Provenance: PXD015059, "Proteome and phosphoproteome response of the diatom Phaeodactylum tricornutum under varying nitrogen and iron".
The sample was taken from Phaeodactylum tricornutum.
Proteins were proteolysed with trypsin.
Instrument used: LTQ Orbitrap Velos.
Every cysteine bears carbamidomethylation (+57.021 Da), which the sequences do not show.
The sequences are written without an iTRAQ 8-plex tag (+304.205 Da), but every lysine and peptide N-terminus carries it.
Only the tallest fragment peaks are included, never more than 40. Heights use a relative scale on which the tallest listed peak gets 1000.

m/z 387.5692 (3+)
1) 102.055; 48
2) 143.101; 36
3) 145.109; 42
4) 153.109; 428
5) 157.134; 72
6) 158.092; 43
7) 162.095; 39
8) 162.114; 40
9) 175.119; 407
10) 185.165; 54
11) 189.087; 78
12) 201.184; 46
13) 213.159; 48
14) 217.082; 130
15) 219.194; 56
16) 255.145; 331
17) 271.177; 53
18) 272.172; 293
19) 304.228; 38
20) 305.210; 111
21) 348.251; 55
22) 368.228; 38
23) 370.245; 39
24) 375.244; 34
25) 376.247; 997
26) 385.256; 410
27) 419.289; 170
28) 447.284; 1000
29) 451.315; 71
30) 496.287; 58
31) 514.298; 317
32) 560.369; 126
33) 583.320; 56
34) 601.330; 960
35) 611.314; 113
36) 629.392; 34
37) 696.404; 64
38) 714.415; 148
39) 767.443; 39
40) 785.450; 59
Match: AALSELPR [99%]
Chemical formula: C44[13C]7H89N14[15N]O15
Monoisotopic mass: 1159.6868 Da
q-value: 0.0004
Stretches of unproven order: none
Peak identities:
1) 102.055; 48 (E immonium)
2) 143.101; 36 (unknown)
3) 145.109; 42 (unknown)
4) 153.109; 428 (unknown)
5) 157.134; 72 (unknown)
6) 158.092; 43 (y1-NH3)
7) 162.095; 39 (unknown)
8) 162.114; 40 (unknown)
9) 175.119; 407 (y1)
10) 185.165; 54 (unknown)
11) 189.087; 78 (internal SE-CO)
12) 201.184; 46 (unknown)
13) 213.159; 48 (unknown)
14) 217.082; 130 (internal SE)
15) 219.194; 56 (unknown)
16) 255.145; 331 (y2-NH3)
17) 271.177; 53 (unknown)
18) 272.172; 293 (y2)
19) 304.228; 38 (unknown)
20) 305.210; 111 (cleaved tag)
21) 348.251; 55 (a1)
22) 368.228; 38 (y3-NH3)
23) 370.245; 39 (unknown)
24) 375.244; 34 (unknown)
25) 376.247; 997 (b1)
26) 385.256; 410 (y3)
27) 419.289; 170 (a2)
28) 447.284; 1000 (b2)
29) 451.315; 71 (unknown)
30) 496.287; 58 (y4-H2O)
31) 514.298; 317 (y4)
32) 560.369; 126 (b3)
33) 583.320; 56 (y5-H2O)
34) 601.330; 960 (y5)
35) 611.314; 113 (unknown)
36) 629.392; 34 (b4-H2O)
37) 696.404; 64 (y6-H2O)
38) 714.415; 148 (y6)
39) 767.443; 39 (y7-H2O)
40) 785.450; 59 (y7)